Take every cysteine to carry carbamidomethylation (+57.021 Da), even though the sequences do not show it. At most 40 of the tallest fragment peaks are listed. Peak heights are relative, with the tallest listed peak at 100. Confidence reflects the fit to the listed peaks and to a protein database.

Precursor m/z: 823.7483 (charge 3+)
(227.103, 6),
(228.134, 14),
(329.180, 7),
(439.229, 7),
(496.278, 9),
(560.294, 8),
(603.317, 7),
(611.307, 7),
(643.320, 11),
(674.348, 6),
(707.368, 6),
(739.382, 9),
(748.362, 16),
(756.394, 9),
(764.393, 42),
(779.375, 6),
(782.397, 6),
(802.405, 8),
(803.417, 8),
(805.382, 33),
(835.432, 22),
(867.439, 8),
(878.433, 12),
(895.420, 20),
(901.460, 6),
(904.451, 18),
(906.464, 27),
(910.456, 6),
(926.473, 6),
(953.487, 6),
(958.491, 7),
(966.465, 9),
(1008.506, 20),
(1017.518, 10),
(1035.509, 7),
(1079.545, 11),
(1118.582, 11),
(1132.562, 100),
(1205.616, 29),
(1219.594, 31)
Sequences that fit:
  ALFEAYEALAK(carb)SPEAAGFDVAQK - about even, 40%
Observed mass: 2468.223 Da
Interpreted peaks: 227.103 -> internal-PE, 329.180 -> y3-NH3, 560.294 -> y5, 707.368 -> y6, 764.393 -> y7, 782.397 -> b14++, 835.432 -> y8, 895.420 -> b8, 906.464 -> y9, 1008.506 -> b9, 1035.509 -> y10, 1079.545 -> b10, 1132.562 -> y11, 1219.594 -> y12

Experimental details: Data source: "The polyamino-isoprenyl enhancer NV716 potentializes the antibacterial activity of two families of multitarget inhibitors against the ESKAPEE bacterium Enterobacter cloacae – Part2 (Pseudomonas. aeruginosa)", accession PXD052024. Organism of origin: Pseudomonas aeruginosa BWHPSA046. Recorded for this sample: strain: PAO1; material: total cell lysate; extract: streptavidin enrichment of desthiobiotin-clicked proteins. Protein digestion was performed with trypsin. The mass spectrometer used for acquisition was Q Exactive Plus. The software merged each recognised isotope cluster into one peak at charge 1.